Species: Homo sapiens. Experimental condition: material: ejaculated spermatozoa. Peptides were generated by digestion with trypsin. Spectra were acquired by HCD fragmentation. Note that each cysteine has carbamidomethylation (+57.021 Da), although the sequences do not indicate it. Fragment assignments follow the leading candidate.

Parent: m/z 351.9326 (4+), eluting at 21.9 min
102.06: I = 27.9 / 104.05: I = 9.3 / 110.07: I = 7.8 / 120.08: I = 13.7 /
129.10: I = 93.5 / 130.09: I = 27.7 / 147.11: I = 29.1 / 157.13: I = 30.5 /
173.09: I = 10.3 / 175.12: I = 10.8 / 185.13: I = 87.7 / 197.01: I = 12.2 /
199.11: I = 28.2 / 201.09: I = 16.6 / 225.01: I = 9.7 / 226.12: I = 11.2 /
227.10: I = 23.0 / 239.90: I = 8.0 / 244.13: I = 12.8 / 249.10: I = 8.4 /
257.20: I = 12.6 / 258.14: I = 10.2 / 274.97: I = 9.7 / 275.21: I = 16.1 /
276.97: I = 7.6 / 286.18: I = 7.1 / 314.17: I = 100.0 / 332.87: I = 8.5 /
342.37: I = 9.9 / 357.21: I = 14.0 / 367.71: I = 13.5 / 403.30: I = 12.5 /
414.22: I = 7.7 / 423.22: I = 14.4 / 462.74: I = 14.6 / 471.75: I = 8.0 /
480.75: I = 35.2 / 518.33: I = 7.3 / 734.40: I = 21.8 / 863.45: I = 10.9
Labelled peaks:
| m/z | ion |
|---|---|
| 147.11 | y1 +K |
| 275.21 | y2 +K |
| 403.30 | y3 +K |
| 518.33 | y4 +D |
| 734.40 | y6 +SE |
| 367.71 | y6++ |
| 863.45 | y7 +E |
| 480.75 | y8++ +P |
| 185.13 | b2 +IA |
| 314.17 | b3 +E |
| 129.10 | y1-H2O |
| 130.09 | y1-NH3 |
| 257.20 | y2-H2O |
| 423.22 | y7-H2O++ |
| 471.75 | y8-H2O++ |
| 157.13 | a2 |
| 286.18 | a3 |
| 173.09 | int. AE-CO |
| 199.11 | int. PE-CO |
| 201.09 | int. AE |
| 227.10 | int. PE |
| 244.13 | int. DK |
| 102.06 | imm E |
| 104.05 | imm M |
Proposed peptide: IAEMPESEDKKK (0.99)
PTMs: none; Chemical formula: C59H101N15O22S; Calculated monoisotopic mass: 1403.6966 Da; Error: +3.3 ppm; Protein match: Testis-expressed protein 11 (TEX11, Q8IYF3); Position in protein: 590-601; Species: Homo sapiens; Residues the ladder does not order: I1-A2, S7-E8